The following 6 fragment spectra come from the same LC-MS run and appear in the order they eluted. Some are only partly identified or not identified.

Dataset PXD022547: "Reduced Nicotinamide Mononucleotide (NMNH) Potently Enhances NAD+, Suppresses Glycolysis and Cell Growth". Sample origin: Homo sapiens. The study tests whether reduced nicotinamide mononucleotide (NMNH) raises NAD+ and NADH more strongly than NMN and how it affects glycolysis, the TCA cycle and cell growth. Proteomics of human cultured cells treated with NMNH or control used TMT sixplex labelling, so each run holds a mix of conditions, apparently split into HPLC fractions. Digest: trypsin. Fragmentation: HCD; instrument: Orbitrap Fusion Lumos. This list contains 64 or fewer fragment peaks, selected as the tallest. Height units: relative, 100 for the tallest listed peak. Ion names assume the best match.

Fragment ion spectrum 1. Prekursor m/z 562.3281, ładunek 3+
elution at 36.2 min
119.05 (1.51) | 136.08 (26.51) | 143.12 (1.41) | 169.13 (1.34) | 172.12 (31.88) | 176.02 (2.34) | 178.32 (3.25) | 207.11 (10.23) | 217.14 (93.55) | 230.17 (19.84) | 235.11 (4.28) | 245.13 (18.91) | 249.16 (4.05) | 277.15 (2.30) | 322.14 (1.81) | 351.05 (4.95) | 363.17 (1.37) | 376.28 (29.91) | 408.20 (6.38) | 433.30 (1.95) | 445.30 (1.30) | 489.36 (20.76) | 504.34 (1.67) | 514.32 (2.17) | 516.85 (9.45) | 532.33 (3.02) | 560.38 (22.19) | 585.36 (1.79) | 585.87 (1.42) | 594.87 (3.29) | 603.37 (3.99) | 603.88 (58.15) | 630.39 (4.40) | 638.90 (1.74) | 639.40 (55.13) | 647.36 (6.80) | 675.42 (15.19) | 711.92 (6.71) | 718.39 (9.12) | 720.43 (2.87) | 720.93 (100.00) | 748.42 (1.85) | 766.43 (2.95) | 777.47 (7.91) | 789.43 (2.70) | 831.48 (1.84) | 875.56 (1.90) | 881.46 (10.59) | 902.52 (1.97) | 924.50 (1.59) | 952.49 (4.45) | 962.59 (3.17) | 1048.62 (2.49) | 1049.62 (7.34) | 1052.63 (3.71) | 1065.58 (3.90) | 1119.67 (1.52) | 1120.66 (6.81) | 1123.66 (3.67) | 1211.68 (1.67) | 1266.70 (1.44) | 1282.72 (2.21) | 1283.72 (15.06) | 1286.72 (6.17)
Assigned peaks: 376.28 is y1+ +K[+229.1629]; 489.36 is y2+ +I; 675.42 is y4+ +DA; 516.85 is y5++ +K[+229.1629]; 603.88 is y7++ +SS; 639.40 is y8++ +A; 720.93 is y9++ +Y; 777.47 is y10++ +I; 245.13 is b2+ +MI; 408.20 is b3+ +Y; 594.87 is y7-H2O++; 630.39 is y8-H2O++; 711.92 is y9-H2O++; 217.14 is a2+; 207.11 is int. YA-CO; 235.11 is int. YA; 249.16 is int. IY-CO; 277.15 is int. IY; 322.14 is int. YAS; 445.30 is int. SK[+229.1629]; 514.32 is int. SSK[+229.1629]-H2O; 532.33 is int. SSK[+229.1629]; 603.37 is int. ASSK[+229.1629]; 647.36 is int. SSK[+229.1629]D; 136.08 is immonium Y; 230.17 is cleaved tag
Candidates, best first: {"MIYASSK[+229.1629]DAIK[+229.1629]": "99%"}
Calculated mass: 1683.9635 Da; Cleavages seen: 8 of 10; Precursor neutral mass: 1683.962 Da

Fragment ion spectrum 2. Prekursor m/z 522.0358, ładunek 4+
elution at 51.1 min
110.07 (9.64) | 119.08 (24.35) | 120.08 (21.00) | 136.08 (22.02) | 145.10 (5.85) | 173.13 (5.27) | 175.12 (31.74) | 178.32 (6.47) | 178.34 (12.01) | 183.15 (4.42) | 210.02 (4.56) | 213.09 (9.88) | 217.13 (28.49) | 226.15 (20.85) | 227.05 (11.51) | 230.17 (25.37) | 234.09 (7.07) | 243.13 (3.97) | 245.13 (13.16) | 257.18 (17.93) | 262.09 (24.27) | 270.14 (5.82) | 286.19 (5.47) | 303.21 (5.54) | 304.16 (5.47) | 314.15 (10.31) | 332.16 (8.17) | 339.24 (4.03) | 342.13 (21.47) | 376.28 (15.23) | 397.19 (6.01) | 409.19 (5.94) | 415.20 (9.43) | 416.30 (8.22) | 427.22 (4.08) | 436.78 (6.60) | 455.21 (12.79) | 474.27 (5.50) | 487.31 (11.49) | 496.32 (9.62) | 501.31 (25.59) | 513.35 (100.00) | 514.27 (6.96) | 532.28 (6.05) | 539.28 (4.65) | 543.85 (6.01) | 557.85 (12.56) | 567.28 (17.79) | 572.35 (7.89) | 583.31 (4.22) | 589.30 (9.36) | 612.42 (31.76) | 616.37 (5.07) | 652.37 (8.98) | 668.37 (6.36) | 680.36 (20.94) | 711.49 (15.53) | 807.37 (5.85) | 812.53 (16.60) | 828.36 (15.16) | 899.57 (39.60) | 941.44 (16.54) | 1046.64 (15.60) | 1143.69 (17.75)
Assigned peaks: 175.12 is y1+ +R; 474.27 is y4+ +EGI; 589.30 is y5+ +D; 807.37 is y7+ +SM; 436.78 is b4++; 501.31 is b5++ +E; 557.85 is b6++ +I; 136.08 is immonium Y; 230.17 is cleaved tag
Candidates, best first: {"[+229.1629]-VK[+229.1629]GEEIYSMDEGIR at M+1": "75%"}
Precursor neutral mass: 2084.114 Da (M+1 peak)

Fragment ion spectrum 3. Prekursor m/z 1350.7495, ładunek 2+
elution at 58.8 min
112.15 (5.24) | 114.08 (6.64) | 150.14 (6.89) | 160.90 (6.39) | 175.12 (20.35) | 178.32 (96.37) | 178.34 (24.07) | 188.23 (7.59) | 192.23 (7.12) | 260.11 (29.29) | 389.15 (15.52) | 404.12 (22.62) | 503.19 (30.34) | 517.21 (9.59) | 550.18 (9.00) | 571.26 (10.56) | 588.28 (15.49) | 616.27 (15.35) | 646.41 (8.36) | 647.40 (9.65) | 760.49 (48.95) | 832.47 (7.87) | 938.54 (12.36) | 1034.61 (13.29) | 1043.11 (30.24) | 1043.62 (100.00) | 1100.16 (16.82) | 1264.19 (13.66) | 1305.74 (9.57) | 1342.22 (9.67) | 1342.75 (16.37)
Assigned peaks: 175.12 is y1+ +R; 647.40 is y3+ +K[+229.1629]D; 760.49 is y4+ +I; 1043.11 is y14++; 260.11 is b2+ +VC[+57.0215]; 389.15 is b3+ +E; 503.19 is b4+ +N; 616.27 is b5+ +I; 1034.61 is y14-NH3++; 588.28 is a5+; 1342.22 is parent-NH3++; 404.12 is int. C[+57.0215]EN; 517.21 is int. C[+57.0215]ENI
Candidates, best first: {"VC[+57.0215]ENIPIVLC[+57.0215]GNK[+229.1629]VDIK[+229.1629]DR": "90%"}
Calculated mass: 2699.4868 Da; Cleavages seen: 7 of 18; Protein: GTP-binding nuclear protein Ran (RAN, P62826); Organism: Homo sapiens; Precursor neutral mass: 2699.484 Da

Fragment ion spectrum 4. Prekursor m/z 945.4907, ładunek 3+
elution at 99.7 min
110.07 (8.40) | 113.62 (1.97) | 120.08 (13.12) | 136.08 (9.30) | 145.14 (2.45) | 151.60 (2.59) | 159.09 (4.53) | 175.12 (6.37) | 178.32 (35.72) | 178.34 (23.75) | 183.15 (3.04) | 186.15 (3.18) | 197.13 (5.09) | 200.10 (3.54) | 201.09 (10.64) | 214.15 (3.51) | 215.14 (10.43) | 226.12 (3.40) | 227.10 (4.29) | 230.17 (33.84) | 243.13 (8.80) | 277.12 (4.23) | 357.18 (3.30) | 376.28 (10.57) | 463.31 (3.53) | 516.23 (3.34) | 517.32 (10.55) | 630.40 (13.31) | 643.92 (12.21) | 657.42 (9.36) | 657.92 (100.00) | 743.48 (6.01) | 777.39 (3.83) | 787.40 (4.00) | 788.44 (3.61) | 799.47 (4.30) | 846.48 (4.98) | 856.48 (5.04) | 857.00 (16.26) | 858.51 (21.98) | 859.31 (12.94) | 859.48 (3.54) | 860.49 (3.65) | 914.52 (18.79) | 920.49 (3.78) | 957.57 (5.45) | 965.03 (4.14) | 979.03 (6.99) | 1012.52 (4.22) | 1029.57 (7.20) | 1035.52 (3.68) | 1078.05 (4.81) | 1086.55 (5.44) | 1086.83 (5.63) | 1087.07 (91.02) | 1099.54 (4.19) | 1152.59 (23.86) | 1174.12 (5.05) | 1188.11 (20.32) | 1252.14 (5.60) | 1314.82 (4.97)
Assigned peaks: 517.32 is b3+ +[+229.1629]-SSI; 630.40 is b4+ +L; 743.48 is b5+ +L; 858.51 is b6+ +D; 957.57 is b7+ +V; 657.92 is b8++ +K[+229.1629]; 857.00 is b11++ +PWD; 914.52 is b12++ +D; 979.03 is b13++ +E; 1029.57 is b14++ +T; 1087.07 is b15++ +D; 1152.59 is b16++ +M; 1188.11 is b17++ +A; 1252.14 is b18++ +Q; 201.09 is y2-H2O+; 1078.05 is b15-H2O++; 200.10 is int. AQ; 215.14 is int. LE-CO; 243.13 is int. LE; 159.09 is immonium W; 230.17 is cleaved tag
Candidates, best first: {"[+229.1629]-SSILLDVK[+229.1629]PWDDETDMAQLEA": "99%"}
Calculated mass: 2833.4461 Da; Cleavages seen: 14 of 20; Protein: Elongation factor 1-delta (EEF1D, P29692); Organism: Homo sapiens; Precursor neutral mass: 2833.450 Da; Termini: one end was not made by the enzyme

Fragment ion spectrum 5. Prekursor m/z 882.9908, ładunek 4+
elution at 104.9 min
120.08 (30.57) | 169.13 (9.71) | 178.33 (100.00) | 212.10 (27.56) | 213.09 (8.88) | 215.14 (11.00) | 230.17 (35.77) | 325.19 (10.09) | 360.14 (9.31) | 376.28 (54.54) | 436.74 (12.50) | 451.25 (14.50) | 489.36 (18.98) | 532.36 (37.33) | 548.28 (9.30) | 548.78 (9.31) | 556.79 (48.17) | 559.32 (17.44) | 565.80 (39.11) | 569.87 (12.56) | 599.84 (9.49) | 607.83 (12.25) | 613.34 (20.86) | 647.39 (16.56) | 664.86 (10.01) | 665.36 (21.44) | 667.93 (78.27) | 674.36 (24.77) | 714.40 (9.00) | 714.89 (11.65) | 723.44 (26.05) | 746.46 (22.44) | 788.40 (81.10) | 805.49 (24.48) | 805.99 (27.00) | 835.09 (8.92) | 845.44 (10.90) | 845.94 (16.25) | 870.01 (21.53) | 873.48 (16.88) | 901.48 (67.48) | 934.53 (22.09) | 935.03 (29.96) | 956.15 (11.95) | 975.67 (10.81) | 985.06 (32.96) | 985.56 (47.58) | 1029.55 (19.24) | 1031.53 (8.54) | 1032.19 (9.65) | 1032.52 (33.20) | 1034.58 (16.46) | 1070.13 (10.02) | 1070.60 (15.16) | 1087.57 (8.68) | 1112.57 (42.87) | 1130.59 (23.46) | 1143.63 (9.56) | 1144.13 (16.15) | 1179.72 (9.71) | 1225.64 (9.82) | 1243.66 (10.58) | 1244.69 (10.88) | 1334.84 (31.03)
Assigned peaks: 376.28 is y1+ +K[+229.1629]; 489.36 is y2+ +L; 975.67 is y4+ +K[+229.1629]E; 569.87 is y5++ +Y; 1334.84 is y7+ +PV; 667.93 is y7++; 805.49 is y9++ +FQ; 870.01 is y10++ +E; 934.53 is y11++ +E; 985.06 is y12++ +T; 1034.58 is y13++ +V; 1070.13 is y14++ +A; 1143.63 is y15++ +F; 559.32 is b3+ +[+229.1629]-LSE; 674.36 is b4+ +N[+0.9840]; 788.40 is b5+ +N; 901.48 is b6+ +I; 1029.55 is b7+ +Q; 1130.59 is b8+ +T; 1243.66 is b9+ +I; 723.44 is y8-NH3++; 1112.57 is b8-H2O+; 1225.64 is b9-H2O+; 215.14 is int. TI; 325.19 is int. QPV; 120.08 is immonium F; 230.17 is cleaved tag; 805.99 is y9++ isotope; 935.03 is y11++ isotope; 985.56 is y12++ isotope; 1144.13 is y15++ isotope
Candidates, best first: {"[+229.1629]-LSEN[+0.9840]NIQTIFAVTEEFQPVYK[+229.1629]ELK[+229.1629]": "95%"}
Calculated mass: 3527.9372 Da; Cleavages seen: 18 of 23; Protein: Integrin beta-1 (ITGB1, P05556); Organism: Homo sapiens; Precursor neutral mass: 3527.934 Da

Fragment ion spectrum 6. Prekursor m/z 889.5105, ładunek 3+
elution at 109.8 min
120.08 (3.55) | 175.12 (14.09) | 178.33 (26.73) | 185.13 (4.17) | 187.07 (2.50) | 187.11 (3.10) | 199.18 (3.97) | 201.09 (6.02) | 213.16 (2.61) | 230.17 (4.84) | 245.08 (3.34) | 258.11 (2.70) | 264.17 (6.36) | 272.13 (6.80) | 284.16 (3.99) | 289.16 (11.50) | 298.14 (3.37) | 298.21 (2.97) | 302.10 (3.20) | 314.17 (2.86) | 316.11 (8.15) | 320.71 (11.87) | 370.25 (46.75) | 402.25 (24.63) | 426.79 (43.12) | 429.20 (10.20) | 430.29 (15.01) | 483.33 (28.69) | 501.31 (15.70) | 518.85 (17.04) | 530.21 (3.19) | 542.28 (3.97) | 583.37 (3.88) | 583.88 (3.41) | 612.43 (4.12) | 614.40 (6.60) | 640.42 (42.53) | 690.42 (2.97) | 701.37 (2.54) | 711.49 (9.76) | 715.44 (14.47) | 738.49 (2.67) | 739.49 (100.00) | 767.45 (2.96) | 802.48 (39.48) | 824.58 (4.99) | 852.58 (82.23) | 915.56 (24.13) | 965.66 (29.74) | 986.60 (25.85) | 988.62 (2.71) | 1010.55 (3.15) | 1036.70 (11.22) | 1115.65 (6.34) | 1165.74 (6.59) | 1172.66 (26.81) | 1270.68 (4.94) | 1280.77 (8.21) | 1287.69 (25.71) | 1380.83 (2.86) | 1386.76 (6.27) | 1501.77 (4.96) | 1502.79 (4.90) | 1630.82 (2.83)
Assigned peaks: 175.12 is y1+ +R; 289.16 is y2+ +N; 402.25 is y3+ +L; 501.31 is y4+ +V; 614.40 is y5+ +L; 715.44 is y6+ +T; 802.48 is y7+ +S; 915.56 is y8+ +L; 986.60 is y9+ +A; 1115.65 is y10+ +E; 1172.66 is y11+ +G; 1287.69 is y12+ +D; 1386.76 is y13+ +V; 1630.82 is y15+ +ED; 430.29 is b1+ +[+229.1629]-K[+72.0211]; 264.17 is b2++ +P; 640.42 is b3+ +L; 320.71 is b3++; 739.49 is b4+ +V; 370.25 is b4++; 852.58 is b5+ +I; 426.79 is b5++; 965.66 is b6+ +I; 483.33 is b6++; 1036.70 is b7+ +A; 518.85 is b7++; 1165.74 is b8+ +E; 583.37 is b8++; 1280.77 is b9+ +D; 690.42 is b10++ +V; 272.13 is y2-NH3+; 1270.68 is y12-NH3+; 767.45 is b12-H2O++; 612.43 is a3+; 711.49 is a4+; 824.58 is a5+; 185.13 is int. IA; 187.07 is int. GE; 201.09 is int. AE; 213.16 is int. LV; 245.08 is int. ED; 258.11 is int. GEA; 298.21 is int. IIA; 302.10 is int. DGE; 314.17 is int. IAE; 316.11 is int. AED; 429.20 is int. IAED; 230.17 is cleaved tag
Candidates, best first: {"[+229.1629]-K[+72.0211]PLVIIAEDVDGEALSTLVLNR": "75%"}
Precursor neutral mass: 2665.510 Da